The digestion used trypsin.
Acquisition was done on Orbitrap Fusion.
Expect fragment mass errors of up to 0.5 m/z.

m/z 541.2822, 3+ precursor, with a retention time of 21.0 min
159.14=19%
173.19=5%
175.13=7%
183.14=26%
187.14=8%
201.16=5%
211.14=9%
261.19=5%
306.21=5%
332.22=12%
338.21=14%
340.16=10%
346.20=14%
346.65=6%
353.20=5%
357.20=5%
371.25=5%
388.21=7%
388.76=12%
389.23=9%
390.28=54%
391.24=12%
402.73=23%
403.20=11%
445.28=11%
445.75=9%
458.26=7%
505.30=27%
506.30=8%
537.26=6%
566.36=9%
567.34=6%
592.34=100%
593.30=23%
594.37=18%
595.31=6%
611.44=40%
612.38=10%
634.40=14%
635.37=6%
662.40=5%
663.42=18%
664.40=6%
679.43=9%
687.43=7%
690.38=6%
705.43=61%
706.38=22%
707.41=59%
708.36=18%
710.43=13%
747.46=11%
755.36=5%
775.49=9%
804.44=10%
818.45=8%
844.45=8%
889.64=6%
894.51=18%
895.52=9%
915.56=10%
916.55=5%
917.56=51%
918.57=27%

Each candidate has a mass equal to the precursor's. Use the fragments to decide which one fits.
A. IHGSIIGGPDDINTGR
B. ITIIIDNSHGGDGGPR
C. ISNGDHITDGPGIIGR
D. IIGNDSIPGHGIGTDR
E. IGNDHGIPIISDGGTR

Chosen: E (IGNDHGIPIISDGGTR). b and y ions matched in the spectrum: 4 for A, 2 for B, 8 for C, 4 for D and 17 for E.

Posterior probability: 0.99
Labelled peaks:
y_1: 175.13
y_7²⁺: 353.20
y_4: 390.28
y_4 isotope: 391.24
b_8²⁺: 402.73
y_9²⁺: 458.26
y_5: 505.30
y_5 isotope: 506.30
b_5: 537.26
a_6: 566.36
y_6: 592.34
y_6 isotope: 593.30
a_7: 679.43
y_7-H2O: 687.43
b_7-NH3: 690.38
y_7: 705.43
y_7 isotope: 706.38
b_7: 707.41
b_7 isotope: 708.36
b_8: 804.44
y_8: 818.45
y_9: 915.56
y_9 isotope: 916.55
b_9: 917.56
b_9 isotope: 918.57